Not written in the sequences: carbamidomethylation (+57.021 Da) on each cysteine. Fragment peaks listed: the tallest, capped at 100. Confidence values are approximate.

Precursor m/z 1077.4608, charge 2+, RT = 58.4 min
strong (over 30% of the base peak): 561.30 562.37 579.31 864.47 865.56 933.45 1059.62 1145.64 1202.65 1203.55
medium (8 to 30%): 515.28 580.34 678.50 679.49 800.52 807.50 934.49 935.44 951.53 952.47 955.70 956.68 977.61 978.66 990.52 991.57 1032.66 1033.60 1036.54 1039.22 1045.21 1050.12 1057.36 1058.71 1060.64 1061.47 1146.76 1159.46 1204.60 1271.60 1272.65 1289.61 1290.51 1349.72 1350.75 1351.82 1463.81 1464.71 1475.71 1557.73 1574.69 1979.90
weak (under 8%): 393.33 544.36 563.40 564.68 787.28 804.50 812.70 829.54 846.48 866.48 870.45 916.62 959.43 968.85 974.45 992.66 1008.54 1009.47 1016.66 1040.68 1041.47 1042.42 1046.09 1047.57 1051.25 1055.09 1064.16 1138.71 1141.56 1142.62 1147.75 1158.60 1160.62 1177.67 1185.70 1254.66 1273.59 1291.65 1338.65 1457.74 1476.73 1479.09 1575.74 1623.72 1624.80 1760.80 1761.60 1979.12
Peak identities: 393.33 = y3 +AM[Oxidation]R | 579.31 = y5 +GE | 678.50 = y6 +V | 807.50 = y7 +E | 864.47 = y8 +G | 977.61 = y9 +L | 1145.64 = y11 +PA | 1202.65 = y12 +G | 1349.72 = y13 +F | 1463.81 = y14 +N | 1623.72 = y15 +C | 804.50 = b7 | 951.53 = b8 +F | 1008.54 = b9 +G | 1289.61 = b12 +PAL | 1475.71 = b14 +GE | 1574.69 = b15 +V | 1760.80 = b17 +GE | 561.30 = y5-H2O | 562.37 = y5-NH3 | 846.48 = y8-H2O | 1185.70 = y12-NH3 | 787.28 = b7-NH3 | 933.45 = b8-H2O | 990.52 = b9-H2O | 1158.60 = b11-H2O | 1159.46 = b11-NH3 | 1271.60 = b12-H2O | 1272.65 = b12-NH3 | 1457.74 = b14-H2O | 1557.73 = b15-NH3 | 563.40 = y5-NH3 M+1 | 580.34 = y5 M+1 | 679.49 = y6 M+1 | 865.56 = y8 M+1 | 952.47 = b8 M+1 | 978.66 = y9 M+1 | 1146.76 = y11 M+1 | 1160.62 = b11-NH3 M+1 | 1203.55 = y12 M+1 | 1273.59 = b12-NH3 M+1 | 1290.51 = b12 M+1 | 1350.75 = y13 M+1 | 1464.71 = y14 M+1 | 1476.73 = b14 M+1 | 1575.74 = b15 M+1 | 1624.80 = y15 M+1
Call: ELGDDCNFGPALGEVGEAM[Oxidation]R selected as M+1 (likely, 65%); else ELGDDCN[Deamidated]FGPALGEVGEAM[Oxidation]R (long shot, 20%)
The 1 Da shift has two readings: isotope or deamidation.
Source protein: Endophilin-A1 (Sh3gl2, Q62420) | Residues: 103-122 | Species: Mus musculus | Neutral mass: 2152.907 Da (M+1 peak)

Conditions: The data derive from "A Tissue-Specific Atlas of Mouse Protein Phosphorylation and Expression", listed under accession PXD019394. The biological source of the sample is Mus musculus. Sample conditions: run type: fraction series; material: brain; extract: whole proteome, in-gel tryptic digest; fraction: 9. Digestion enzyme: trypsin. Mass spectrometer LTQ Orbitrap, fragmentation CID. Expect fragment mass errors of up to 0.5 m/z.